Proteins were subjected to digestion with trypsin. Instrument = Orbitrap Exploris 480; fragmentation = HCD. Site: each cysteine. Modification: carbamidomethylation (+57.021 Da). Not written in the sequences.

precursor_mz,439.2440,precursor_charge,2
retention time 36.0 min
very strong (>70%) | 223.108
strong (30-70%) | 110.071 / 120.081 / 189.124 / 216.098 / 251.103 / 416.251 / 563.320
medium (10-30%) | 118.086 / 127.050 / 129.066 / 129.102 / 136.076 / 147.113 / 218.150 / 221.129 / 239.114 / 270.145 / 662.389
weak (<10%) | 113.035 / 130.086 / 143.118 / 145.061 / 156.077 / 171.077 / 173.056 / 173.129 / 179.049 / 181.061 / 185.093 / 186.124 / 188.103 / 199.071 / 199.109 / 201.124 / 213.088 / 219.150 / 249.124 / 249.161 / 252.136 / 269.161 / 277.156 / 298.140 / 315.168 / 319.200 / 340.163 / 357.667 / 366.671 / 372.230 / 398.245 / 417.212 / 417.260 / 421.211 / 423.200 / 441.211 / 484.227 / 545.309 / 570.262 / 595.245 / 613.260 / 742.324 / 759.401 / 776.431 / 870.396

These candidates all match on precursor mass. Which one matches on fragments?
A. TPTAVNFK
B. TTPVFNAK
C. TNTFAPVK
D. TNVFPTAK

It is D, TNVFPTAK.

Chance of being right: 0.99
Peak annotations: 120.08 [F immonium], 129.10 [y1-H2O], 130.09 [y1-NH3], 147.11 [y1], 188.10 [a2], 199.07 [b2-NH3], 201.12 [y2-NH3], 216.10 [b2], 218.15 [y2], 252.14 [int. PTA-H2O], 270.15 [int. PTA], 298.14 [b3-NH3], 315.17 [b3], 319.20 [y3], 398.25 [y4-H2O], 416.25 [y4], 417.21 [int. FPTA], 545.31 [y5-H2O], 563.32 [y5], 662.39 [y6], 759.40 [y7-NH3], 776.43 [y7]